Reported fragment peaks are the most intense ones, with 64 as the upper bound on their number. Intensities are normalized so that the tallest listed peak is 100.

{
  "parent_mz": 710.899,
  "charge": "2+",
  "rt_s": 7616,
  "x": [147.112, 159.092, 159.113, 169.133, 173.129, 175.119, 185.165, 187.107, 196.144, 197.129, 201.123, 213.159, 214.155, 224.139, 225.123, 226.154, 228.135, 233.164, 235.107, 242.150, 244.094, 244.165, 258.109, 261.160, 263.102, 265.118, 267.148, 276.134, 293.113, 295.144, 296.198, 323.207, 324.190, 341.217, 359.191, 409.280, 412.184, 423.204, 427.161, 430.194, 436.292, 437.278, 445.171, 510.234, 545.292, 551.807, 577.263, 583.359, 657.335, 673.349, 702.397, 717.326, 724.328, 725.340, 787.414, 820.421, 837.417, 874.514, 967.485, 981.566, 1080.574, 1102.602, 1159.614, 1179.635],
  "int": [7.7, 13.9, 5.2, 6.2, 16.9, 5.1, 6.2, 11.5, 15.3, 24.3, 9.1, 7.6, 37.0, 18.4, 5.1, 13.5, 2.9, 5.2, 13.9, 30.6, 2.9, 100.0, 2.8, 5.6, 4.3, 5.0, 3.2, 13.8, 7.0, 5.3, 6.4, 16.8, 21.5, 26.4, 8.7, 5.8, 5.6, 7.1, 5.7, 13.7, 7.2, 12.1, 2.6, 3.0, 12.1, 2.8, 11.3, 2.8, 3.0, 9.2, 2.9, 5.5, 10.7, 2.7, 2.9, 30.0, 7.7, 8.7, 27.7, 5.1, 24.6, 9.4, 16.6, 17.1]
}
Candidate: QLVLFFQSVDPK - 99%
Elemental formula: C68H105N15O18 | Calculated mass: 1419.7762 Da | Matched intensity: 70% | Cleavages seen: 9 of 11 | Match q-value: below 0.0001 | Taxon: Bdellovibrio bacteriovorus | Order taken from the database: Q1-L2, S8-V9
Identified fragments:
| m/z | ion |
|---|---|
| 147.112 | y1 |
| 159.113 | int(SV-CO) |
| 185.165 | int(LV-CO) |
| 187.107 | int(SV) |
| 213.159 | int(LV) |
| 214.155 | a2 |
| 224.139 | b2-H2O |
| 225.123 | b2-NH3 |
| 226.154 | y2-H2O |
| 233.164 | int(LF-CO) |
| 242.150 | b2 |
| 244.165 | y2 |
| 261.160 | int(LF) |
| 267.148 | int(FF-CO) |
| 276.134 | int(FQ) |
| 295.144 | int(FF) |
| 323.207 | b3-H2O |
| 324.190 | b3-NH3 |
| 341.217 | b3 |
| 359.191 | y3 |
| 423.204 | int(FFQ) |
| 430.194 | int(QSVD) |
| 436.292 | b4-H2O |
| 437.278 | b4-NH3 |
| 510.234 | int(FFQS) |
| 545.292 | y5 |
| 583.359 | b5-H2O |
| 673.349 | y6 |
| 820.421 | y7 |
| 967.485 | y8 |
| 1080.574 | y9 |
| 1159.614 | b10-H2O |
| 1179.635 | y10 |

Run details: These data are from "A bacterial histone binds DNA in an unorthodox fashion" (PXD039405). Digested with trypsin. The fragments were produced by HCD.